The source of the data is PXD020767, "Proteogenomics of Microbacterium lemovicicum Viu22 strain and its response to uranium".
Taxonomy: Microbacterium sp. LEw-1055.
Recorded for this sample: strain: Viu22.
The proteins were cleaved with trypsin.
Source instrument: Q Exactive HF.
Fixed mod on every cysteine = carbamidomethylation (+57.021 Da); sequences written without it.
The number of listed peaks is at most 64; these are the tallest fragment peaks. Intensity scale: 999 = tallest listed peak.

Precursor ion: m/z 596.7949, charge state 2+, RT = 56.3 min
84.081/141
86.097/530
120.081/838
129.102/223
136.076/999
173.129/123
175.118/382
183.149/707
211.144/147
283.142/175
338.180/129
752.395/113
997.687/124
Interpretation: PLDDIATEYR - probable
PTMs: none | Mass error: -1.6 ppm | Intensity explained: 65% | Bond coverage: 4 of 9 | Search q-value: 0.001
Ion assignments: 86.097 is imm. L/I | 136.076 is imm. Y | 175.118 is y1 | 183.149 is a2 | 211.144 is b2 | 338.180 is y2 | 752.395 is y6